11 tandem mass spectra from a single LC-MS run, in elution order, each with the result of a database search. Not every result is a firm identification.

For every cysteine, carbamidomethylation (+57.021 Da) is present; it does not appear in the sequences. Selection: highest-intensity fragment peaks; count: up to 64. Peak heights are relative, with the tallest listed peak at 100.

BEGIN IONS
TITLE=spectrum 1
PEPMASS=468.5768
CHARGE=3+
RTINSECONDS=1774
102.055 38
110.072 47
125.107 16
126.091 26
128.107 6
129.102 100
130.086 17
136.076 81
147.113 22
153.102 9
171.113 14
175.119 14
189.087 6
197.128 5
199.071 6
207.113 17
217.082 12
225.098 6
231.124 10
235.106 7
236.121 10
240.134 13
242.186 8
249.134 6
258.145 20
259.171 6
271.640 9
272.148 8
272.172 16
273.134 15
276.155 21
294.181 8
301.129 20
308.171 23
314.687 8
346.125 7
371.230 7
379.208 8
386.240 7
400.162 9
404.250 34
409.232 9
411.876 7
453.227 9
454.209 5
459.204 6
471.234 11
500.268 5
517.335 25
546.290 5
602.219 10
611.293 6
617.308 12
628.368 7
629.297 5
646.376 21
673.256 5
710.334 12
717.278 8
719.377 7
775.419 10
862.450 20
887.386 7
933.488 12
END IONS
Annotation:
m/z 147.113: y1+ +K
m/z 276.155: y2+ +E
m/z 404.250: y3+ +K
m/z 517.335: y4+ +I
m/z 259.171: y4++
m/z 646.376: y5+ +E
m/z 775.419: y6+ +E
m/z 862.450: y7+ +S
m/z 933.488: y8+ +A
m/z 617.308: y10++ +HY
m/z 411.876: y10+++
m/z 171.113: b1+ +[Acetyl]-K
m/z 308.171: b2+ +H
m/z 471.234: b3+ +Y
m/z 236.121: b3++
m/z 271.640: b4++ +A
m/z 629.297: b5+ +S
m/z 887.386: b7+ +EE
m/z 129.102: y1-H2O+
m/z 130.086: y1-NH3+
m/z 258.145: y2-H2O+
m/z 386.240: y3-H2O+
m/z 628.368: y5-H2O+
m/z 314.687: y5-H2O++
m/z 379.208: y6-H2O++
m/z 453.227: b3-H2O+
m/z 454.209: b3-NH3+
m/z 611.293: b5-H2O+
m/z 189.087: int SE-CO
m/z 199.071: int SE-H2O
m/z 207.113: int YA-CO
m/z 217.082: int SE
m/z 235.106: int YA
m/z 242.186: int IK
m/z 273.134: int HY-CO
m/z 301.129: int HY
m/z 346.125: int SEE
m/z 371.230: int EIK
m/z 500.268: int EEIK
m/z 102.055: imm E
m/z 110.072: imm H
m/z 136.076: imm Y
Proposed peptide: [Acetyl]-KHYASEEIKEK - 0.90
Modifications: acetylation on the N-terminus
Chemical formula: C62H98N16O21

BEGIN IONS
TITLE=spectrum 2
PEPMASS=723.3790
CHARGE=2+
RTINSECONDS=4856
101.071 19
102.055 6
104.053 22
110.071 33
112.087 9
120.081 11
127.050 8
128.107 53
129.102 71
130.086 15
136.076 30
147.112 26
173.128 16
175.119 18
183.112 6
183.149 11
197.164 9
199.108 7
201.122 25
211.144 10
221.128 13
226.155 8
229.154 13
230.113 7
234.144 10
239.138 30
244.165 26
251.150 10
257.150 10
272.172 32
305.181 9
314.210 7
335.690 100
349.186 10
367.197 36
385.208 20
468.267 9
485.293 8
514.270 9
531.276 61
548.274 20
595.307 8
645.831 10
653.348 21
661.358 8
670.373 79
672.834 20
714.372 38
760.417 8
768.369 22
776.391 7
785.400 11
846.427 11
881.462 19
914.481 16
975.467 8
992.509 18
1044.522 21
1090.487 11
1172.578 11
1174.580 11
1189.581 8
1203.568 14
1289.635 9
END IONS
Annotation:
m/z 175.119: y1+ +R
m/z 272.172: y2+ +P
m/z 485.293: y4+ +GR
m/z 670.373: y6+ +GQ
m/z 335.690: y6++
m/z 785.400: y7+ +D
m/z 531.276: y9++ +YI
m/z 595.307: y10++ +Q
m/z 645.831: y11++ +T
m/z 257.150: b2+ +[Acetyl]-LT
m/z 385.208: b3+ +Q
m/z 548.274: b4+ +Y
m/z 661.358: b5+ +I
m/z 1174.580: b10+
m/z 468.267: y4-NH3+
m/z 653.348: y6-NH3+
m/z 768.369: y7-NH3+
m/z 881.462: y8-NH3+
m/z 1044.522: y9-NH3+
m/z 1172.578: y10-NH3+
m/z 239.138: b2-H2O+
m/z 367.197: b3-H2O+
m/z 128.107: a1+
m/z 229.154: a2+
m/z 714.372: precursor-H2O++
m/z 230.113: int TQ
m/z 101.071: imm Q
m/z 112.087: imm R-NH3
m/z 136.076: imm Y
Proposed peptide: [Acetyl]-LTQYIDGQGRPR - 0.90
Modifications: acetylation on the N-terminus
Chemical formula: C62H100N20O20

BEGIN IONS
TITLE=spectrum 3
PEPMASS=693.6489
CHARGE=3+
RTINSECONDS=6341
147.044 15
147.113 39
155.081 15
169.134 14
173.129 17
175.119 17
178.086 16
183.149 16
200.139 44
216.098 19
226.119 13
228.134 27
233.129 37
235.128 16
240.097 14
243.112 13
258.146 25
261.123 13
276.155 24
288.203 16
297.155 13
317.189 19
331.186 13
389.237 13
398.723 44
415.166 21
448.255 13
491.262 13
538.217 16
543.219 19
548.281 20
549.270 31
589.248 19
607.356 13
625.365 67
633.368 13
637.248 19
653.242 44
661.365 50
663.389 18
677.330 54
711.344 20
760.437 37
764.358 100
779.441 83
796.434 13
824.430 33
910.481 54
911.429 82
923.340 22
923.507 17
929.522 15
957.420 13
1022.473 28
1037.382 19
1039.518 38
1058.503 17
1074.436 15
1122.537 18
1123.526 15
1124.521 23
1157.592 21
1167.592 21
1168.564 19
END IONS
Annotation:
m/z 175.119: y1+ +R
m/z 226.119: y3++ +EF
m/z 548.281: y4+ +P
m/z 711.344: y5+ +Y
m/z 957.420: y7+ +DM
Proposed peptide: IEGFPFAEETDMYPEFR at M+1 - 0.60

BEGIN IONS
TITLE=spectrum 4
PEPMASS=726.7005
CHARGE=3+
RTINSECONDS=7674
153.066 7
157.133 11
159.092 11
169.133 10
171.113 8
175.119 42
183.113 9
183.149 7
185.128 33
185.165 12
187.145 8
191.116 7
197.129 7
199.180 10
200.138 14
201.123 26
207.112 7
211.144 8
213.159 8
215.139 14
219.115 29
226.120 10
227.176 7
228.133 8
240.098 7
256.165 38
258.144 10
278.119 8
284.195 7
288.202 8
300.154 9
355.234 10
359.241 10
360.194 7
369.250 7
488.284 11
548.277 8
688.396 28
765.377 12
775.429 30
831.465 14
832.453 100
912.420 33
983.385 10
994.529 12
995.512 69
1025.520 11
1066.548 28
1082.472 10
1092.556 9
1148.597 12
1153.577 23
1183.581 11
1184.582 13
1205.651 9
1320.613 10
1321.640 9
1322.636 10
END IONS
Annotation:
m/z 175.119: y1+ +R
m/z 288.202: y2+ +L
m/z 359.241: y3+ +A
m/z 488.284: y4+ +Q[Deamidated]
m/z 688.396: y6+ +SI
m/z 775.429: y7+ +S
m/z 832.453: y8+ +G
m/z 995.512: y9+ +Y
m/z 1066.548: y10+ +A
m/z 1153.577: y11+ +S
m/z 912.420: b8+
m/z 1025.520: b9+ +L
m/z 1183.581: b11+ +SA
m/z 157.133: int AL-CO
m/z 183.113: int LS-H2O
m/z 185.128: int AL
m/z 201.123: int LS
m/z 1184.582: b11+ isotope
Proposed peptide: KHEALMSDLSAYGSSIQ[Deamidated]ALR - 0.98
Modifications: deamidation on Q17
Chemical formula: C93H152N26O32S

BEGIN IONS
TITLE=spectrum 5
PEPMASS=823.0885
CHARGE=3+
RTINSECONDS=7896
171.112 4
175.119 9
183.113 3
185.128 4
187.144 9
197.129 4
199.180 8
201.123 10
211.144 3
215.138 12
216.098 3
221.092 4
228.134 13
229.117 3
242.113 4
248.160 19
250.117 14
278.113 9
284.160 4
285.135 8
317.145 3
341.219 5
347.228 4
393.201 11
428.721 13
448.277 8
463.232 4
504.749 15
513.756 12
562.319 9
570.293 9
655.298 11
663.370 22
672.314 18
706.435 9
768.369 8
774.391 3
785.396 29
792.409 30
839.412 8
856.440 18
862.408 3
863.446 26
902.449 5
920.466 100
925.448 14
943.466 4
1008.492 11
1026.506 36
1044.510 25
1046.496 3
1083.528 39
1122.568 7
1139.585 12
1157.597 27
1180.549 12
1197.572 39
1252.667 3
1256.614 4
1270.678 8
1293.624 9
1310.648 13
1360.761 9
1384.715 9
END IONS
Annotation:
m/z 248.160: y2+ +TK
m/z 347.228: y3+ +V
m/z 448.277: y4+ +T
m/z 562.319: y5+ +N
m/z 663.370: y6+ +T
m/z 792.409: y7+ +E
m/z 863.446: y8+ +A
m/z 920.466: y9+ +G
m/z 1083.528: y10+ +Y
m/z 1197.572: y11+ +N
m/z 1310.648: y12+ +L
m/z 171.112: b1+ +[Acetyl]-K
m/z 672.314: b5+
m/z 785.396: b6+ +I
m/z 393.201: b6++
m/z 856.440: b7+ +A
m/z 428.721: b7++
m/z 943.466: b8+ +S
m/z 1044.510: b9+ +T
m/z 1157.597: b10+ +L
m/z 1270.678: b11+ +L
m/z 1384.715: b12+ +N
m/z 774.391: b13++ +Y
m/z 902.449: y9-H2O+
m/z 1180.549: y11-NH3+
m/z 1293.624: y12-NH3+
m/z 768.369: b6-NH3+
m/z 839.412: b7-NH3+
m/z 925.448: b8-H2O+
m/z 463.232: b8-H2O++
m/z 1026.506: b9-H2O+
m/z 513.756: b9-H2O++
m/z 1139.585: b10-H2O+
m/z 570.293: b10-H2O++
m/z 1252.667: b11-H2O+
m/z 183.113: int TV-H2O
m/z 185.128: int IA
m/z 187.144: int TL-CO
m/z 197.129: int TL-H2O
m/z 201.123: int TV
m/z 215.138: int TL
m/z 216.098: int TN
m/z 221.092: int YG
m/z 228.134: int LN
m/z 250.117: int NY-CO
m/z 278.113: int NY
m/z 317.145: int TNT
m/z 341.219: int LLN
Proposed peptide: [Acetyl]-KNQMQIASTLLNYGAETNTVTK - 0.90
Modifications: acetylation on the N-terminus
Chemical formula: C105H175N29O37S

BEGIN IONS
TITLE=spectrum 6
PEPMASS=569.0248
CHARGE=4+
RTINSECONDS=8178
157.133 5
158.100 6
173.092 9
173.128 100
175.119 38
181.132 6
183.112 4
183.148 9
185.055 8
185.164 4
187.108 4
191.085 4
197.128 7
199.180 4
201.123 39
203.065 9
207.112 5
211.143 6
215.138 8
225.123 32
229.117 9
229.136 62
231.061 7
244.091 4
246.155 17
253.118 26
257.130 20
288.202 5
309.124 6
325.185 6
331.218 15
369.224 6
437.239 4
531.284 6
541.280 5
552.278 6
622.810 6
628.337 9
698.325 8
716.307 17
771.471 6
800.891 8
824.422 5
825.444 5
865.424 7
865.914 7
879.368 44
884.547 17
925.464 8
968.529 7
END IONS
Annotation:
m/z 175.119: y1+ +R
m/z 331.218: y2+ +R
m/z 541.280: y8++
m/z 622.810: y9++ +Y
m/z 800.891: y12++ +DQL
m/z 865.424: y13++ +E
m/z 201.123: b2+ +SI
m/z 183.112: b2-H2O+
m/z 173.128: a2+
Proposed peptide: SIDDLEDQLYHQLEQN[Deamidated]RR - 0.65; SIDDLEDQLYHQLEQ[Deamidated]NRR - 0.05
Too few site-determining ions to place the modification firmly.

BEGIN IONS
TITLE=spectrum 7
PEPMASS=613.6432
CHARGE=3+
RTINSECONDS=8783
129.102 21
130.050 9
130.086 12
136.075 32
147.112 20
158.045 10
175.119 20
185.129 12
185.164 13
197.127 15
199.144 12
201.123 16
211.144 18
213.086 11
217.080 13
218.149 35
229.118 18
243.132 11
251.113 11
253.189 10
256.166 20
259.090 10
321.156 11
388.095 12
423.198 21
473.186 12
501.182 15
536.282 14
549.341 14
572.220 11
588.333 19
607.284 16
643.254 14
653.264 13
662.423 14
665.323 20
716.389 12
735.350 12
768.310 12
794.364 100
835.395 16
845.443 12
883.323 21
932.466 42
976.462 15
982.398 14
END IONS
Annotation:
m/z 147.112: y1+ +K
m/z 218.149: y2+ +A
m/z 588.333: y5+ +LEQ
m/z 716.389: y6+ +Q
m/z 845.443: y7+ +E
m/z 932.466: y8+ +S
m/z 251.113: b2+ +[Acetyl]-HA
m/z 423.198: b4+ +TA
m/z 536.282: b5+ +L
m/z 665.323: b6+ +E
m/z 794.364: b7+ +E
m/z 129.102: y1-H2O+
m/z 130.086: y1-NH3+
m/z 201.123: y2-NH3+
m/z 976.462: b9-H2O+
m/z 185.129: int AL
m/z 217.080: int SE
m/z 243.132: int LE
m/z 259.090: int EE
Proposed peptide: [Acetyl]-HATALEELSEQLEQAK - 0.85
Modifications: acetylation on the N-terminus
Chemical formula: C78H127N21O30

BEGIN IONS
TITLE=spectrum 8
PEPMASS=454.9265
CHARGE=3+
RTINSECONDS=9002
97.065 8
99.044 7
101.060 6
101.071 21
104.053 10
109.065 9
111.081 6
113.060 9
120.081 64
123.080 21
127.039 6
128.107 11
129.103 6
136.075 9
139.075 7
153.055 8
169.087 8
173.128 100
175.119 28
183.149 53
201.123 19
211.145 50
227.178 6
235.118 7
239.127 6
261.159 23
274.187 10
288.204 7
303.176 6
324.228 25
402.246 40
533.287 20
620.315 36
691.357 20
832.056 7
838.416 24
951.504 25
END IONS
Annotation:
m/z 175.119: y1+ +R
m/z 303.176: y2+ +Q
m/z 402.246: y3+ +V
m/z 533.287: y4+ +M
m/z 620.315: y5+ +S
m/z 691.357: y6+ +A
m/z 838.416: y7+ +F
m/z 951.504: y8+ +L
m/z 201.123: b2+ +TV
m/z 173.128: a2+
m/z 183.149: int PL-CO
m/z 211.145: int PL
m/z 261.159: int LF
m/z 324.228: int PLL
m/z 101.071: imm Q
m/z 104.053: imm M
m/z 120.081: imm F
Proposed peptide: TVPLLFASMVQR at M+1 - 0.99
Modifications: none
Chemical formula: C62H104N16O16S

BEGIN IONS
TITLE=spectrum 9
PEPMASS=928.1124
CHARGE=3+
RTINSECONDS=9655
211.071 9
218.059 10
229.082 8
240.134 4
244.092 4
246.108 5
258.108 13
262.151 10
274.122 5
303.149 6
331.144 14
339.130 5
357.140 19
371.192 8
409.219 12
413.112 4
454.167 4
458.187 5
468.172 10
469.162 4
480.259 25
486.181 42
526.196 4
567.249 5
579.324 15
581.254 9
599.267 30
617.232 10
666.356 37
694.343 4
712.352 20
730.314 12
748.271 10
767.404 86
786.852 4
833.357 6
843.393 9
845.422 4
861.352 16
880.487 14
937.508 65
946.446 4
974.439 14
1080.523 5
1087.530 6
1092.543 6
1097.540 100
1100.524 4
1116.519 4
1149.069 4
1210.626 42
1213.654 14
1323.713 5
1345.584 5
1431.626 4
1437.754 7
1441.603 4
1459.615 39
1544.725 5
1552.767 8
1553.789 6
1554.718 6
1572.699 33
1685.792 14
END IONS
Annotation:
m/z 262.151: y2+ +SR
m/z 409.219: y3+ +F
m/z 480.259: y4+ +A
m/z 579.324: y5+ +V
m/z 666.356: y6+ +S
m/z 767.404: y7+ +T
m/z 880.487: y8+ +I
m/z 937.508: y9+ +G
m/z 1097.540: y10+ +C
m/z 1210.626: y11+ +I
m/z 1323.713: y12+ +I
m/z 1437.754: y13+ +N
m/z 1552.767: y14+ +D
m/z 845.422: y15++ +H
m/z 1149.069: y20++
m/z 229.082: b2+ +[Acetyl]-AD
m/z 357.140: b3+ +Q
m/z 486.181: b4+ +E
m/z 599.267: b5+ +L
m/z 712.352: b6+ +L
m/z 843.393: b7+ +M
m/z 1345.584: b11+
m/z 1459.615: b12+ +N
m/z 730.314: b12++
m/z 1572.699: b13+ +I
m/z 786.852: b13++
m/z 1685.792: b14+ +I
m/z 1080.523: y10-NH3+
m/z 211.071: b2-H2O+
m/z 339.130: b3-H2O+
m/z 468.172: b4-H2O+
m/z 581.254: b5-H2O+
m/z 694.343: b6-H2O+
m/z 1441.603: b12-H2O+
m/z 458.187: a4+
m/z 1431.626: a12+
m/z 218.059: int CG
m/z 244.092: int DQ
m/z 258.108: int QE
m/z 274.122: int IC
m/z 331.144: int ICG
m/z 371.192: int QEL
m/z 454.167: int SHDN
Proposed peptide: [Acetyl]-ADQELLMYSHDNIICGITSVAFSR - 0.40

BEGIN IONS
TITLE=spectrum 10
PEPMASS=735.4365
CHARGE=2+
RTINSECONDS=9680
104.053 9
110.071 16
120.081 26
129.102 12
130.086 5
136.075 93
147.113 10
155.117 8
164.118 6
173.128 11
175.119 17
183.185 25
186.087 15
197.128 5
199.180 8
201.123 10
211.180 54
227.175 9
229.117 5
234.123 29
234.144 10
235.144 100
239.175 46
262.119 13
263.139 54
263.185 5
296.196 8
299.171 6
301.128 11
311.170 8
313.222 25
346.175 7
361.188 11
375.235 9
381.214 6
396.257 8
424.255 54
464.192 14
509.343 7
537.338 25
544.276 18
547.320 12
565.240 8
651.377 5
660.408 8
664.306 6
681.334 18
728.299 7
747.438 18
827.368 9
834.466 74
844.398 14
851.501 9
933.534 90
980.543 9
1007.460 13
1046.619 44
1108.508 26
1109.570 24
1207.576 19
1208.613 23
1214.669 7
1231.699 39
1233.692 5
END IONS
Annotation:
m/z 175.119: y1+ +R
m/z 375.235: y3+ +SL
m/z 547.320: y5+ +TA
m/z 660.408: y6+ +I
m/z 747.438: y7+ +S
m/z 834.466: y8+ +S
m/z 933.534: y9+ +V
m/z 1046.619: y10+ +I
m/z 227.175: b2+ +LI
m/z 296.196: b3+ +S[Dehydrated]
m/z 424.255: b4+ +Q
m/z 537.338: b5+ +I
m/z 199.180: a2+
m/z 396.257: a4+
m/z 509.343: a5+
m/z 311.170: int IS[Dehydrated]Q
Proposed peptide: LIS[Dehydrated]QIVSSITASLR - 0.90
Modifications: dehydration on S3
Chemical formula: C65H116N18O20

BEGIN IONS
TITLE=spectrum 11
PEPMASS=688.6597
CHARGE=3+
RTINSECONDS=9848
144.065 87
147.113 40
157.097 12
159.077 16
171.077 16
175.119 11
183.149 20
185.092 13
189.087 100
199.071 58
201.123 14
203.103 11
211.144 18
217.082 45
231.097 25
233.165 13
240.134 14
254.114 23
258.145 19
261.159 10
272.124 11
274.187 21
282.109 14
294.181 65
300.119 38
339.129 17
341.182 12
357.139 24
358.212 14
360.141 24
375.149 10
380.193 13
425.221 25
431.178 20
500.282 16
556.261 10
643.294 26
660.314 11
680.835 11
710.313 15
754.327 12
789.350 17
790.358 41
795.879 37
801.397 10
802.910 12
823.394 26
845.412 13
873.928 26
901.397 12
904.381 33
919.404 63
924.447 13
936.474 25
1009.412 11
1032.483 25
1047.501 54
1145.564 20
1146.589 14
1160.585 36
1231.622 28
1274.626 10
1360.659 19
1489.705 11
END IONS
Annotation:
m/z 147.113: y1+ +K
m/z 294.181: y2+ +F
m/z 425.221: y3+ +M
m/z 556.261: y4+ +M
m/z 643.294: y5+ +S
m/z 790.358: y6+ +F
m/z 919.404: y7+ +E
m/z 1047.501: y8+ +K
m/z 1160.585: y9+ +L
m/z 1231.622: y10+ +A
m/z 1360.659: y11+ +E
m/z 680.835: y11++
m/z 1489.705: y12+ +E
m/z 795.879: y13++ +T
m/z 845.412: y14++ +V
m/z 873.928: y15++ +G
m/z 924.447: y16++ +T
m/z 217.082: b2+ +N[Deamidated]T
m/z 375.149: b4+ +TG
m/z 904.381: b9+
m/z 1145.564: b11+ +LK
m/z 901.397: y7-H2O+
m/z 199.071: b2-H2O+
m/z 300.119: b3-H2O+
m/z 357.139: b4-H2O+
m/z 189.087: a2+
m/z 1032.483: precursor++
m/z 157.097: int GV
m/z 159.077: int TG
m/z 185.092: int TT-H2O
m/z 201.123: int VT
m/z 203.103: int TT
m/z 231.097: int TE
m/z 240.134: int KE-H2O
m/z 258.145: int KE
m/z 360.141: int TEE
m/z 431.178: int TEEA
Proposed peptide: N[Deamidated]TTGVTEEALKEFSMMFK - 0.98
Modifications: deamidation on N1
Chemical formula: C90H142N20O31S2

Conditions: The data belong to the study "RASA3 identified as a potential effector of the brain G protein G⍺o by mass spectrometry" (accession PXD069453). Species sampled: Mus musculus. Sample conditions: material: whole brain lysate immunoprecipitate; treatment: anti-Gαo IP, GDP; dose: 100 µM nucleotide; extract: gel plug in-gel tryptic digest. Peptides were produced with trypsin as the protease. Note that the instrument was Q Exactive Plus.